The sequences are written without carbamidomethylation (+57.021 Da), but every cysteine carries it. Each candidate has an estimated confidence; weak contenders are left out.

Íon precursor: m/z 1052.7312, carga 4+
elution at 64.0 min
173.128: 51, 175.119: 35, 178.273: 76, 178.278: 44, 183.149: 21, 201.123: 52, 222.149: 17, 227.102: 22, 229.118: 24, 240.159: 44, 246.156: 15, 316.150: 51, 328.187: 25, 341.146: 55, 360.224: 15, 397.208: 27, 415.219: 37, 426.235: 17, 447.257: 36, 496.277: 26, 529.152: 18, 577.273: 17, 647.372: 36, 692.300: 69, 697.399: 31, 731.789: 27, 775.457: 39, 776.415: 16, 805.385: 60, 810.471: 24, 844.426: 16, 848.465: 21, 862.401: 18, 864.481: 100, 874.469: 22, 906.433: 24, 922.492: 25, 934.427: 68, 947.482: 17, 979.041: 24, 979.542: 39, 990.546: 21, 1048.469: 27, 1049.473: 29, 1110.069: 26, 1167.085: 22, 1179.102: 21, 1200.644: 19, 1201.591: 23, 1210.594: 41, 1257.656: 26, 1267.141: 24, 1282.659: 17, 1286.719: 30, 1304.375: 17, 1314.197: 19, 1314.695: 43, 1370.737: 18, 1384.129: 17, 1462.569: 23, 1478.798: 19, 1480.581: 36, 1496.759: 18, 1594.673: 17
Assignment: RQYEDLENS[Phospho]DDDLLSDM[Oxidation]DIDPLREELTLESLSNVK isolated at M+2 [strong]
Modifications: phosphorylation on S9 and oxidation on M17; Formula: C172H278N45O73PS; Intensity explained: 37%; Backbone bonds with an ion: 14 of 34; Protein: DNA replication licensing factor MCM2 (MCM2, P29469); Protein positions: 156-190; Species: Saccharomyces cerevisiae; Neutral mass: 4206.896 Da (M+2 peak)
What each peak is:
360.224	y3
447.257	y4
647.372	y6
776.415	y7
990.546	y9
864.481	y15^2
1167.085	y20^2
1210.594	y21^2
1267.141	y22^2
577.273	b4
692.300	b5
805.385	b6
934.427	b7
1048.469	b8
1201.591	y21-H2O^2
1462.569	b12-H3PO4
731.789	b12-H3PO4^2
906.433	a7
316.150	internal LSD
1049.473	b8 isotope

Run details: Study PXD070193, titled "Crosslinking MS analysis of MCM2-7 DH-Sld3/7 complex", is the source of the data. The sample was obtained from Saccharomyces cerevisiae. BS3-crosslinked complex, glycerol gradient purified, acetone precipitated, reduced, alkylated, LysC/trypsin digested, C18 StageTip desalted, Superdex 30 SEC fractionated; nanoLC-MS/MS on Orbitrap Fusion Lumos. Conditions of this sample: run type: fraction series; material: purified MCM2-7 double hexamer-Sld3/Sld7 protein complex; treatment: BS3 crosslinking; dose: 5 mM BS3; extract: tryptic peptides, size exclusion enriched crosslinked peptides; fraction: SEC fraction 5. The peptides result from digestion with trypsin. Note that the instrument was Orbitrap Fusion Lumos.